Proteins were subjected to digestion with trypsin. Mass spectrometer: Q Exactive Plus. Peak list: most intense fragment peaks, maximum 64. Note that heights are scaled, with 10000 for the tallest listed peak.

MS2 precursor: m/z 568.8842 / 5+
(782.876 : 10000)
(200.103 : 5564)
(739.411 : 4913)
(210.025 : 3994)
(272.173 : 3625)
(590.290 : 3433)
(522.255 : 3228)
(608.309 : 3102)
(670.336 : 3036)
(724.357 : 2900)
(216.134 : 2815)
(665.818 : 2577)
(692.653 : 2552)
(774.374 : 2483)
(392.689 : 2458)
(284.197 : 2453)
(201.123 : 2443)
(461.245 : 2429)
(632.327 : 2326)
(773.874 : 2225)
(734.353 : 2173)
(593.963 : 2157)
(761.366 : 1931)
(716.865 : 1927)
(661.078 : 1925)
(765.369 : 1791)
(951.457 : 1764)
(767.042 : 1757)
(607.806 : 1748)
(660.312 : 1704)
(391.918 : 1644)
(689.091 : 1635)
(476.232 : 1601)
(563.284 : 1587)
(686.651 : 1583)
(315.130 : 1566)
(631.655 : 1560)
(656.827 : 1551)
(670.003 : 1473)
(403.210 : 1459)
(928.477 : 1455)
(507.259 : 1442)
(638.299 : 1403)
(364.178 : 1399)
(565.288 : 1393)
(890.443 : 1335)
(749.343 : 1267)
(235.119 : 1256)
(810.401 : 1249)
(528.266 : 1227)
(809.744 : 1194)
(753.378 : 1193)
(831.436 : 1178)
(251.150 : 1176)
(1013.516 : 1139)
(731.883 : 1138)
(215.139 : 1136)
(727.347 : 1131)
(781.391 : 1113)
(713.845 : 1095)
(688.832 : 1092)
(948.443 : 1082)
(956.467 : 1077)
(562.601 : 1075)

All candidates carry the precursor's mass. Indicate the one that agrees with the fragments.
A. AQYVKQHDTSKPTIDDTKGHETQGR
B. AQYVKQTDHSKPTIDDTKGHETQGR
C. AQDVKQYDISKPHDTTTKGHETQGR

Candidate C, AQDVKQYDISKPHDTTTKGHETQGR.

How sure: 0.99
Assigned peaks:
y4+: 461.245
y5+ +E: 590.290
y6+ +H: 727.347
y6++: 364.178
y7++ +G: 392.689
y9+ +TK: 1013.516
y9++: 507.259
y11++ +TT: 608.309
y12++ +D: 665.818
y13++ +H: 734.353
y14++ +P: 782.876
y14+++: 522.255
y16++ +SK: 890.443
y16+++: 593.963
y17+++ +I: 631.655
y18+++ +D: 670.003
y19+++ +Y: 724.357
y20+++ +Q: 767.042
y21+++ +K: 809.744
b2+ +AQ: 200.103
b3+ +D: 315.130
b8+: 948.443
y14-H2O++: 773.874
y14-NH3++: 774.374
b17-NH3++: 956.467
precursor-H2O^5: 565.288
int(IS): 201.123
int(SK): 216.134
int(PH): 235.119
y18+++ M+1: 670.336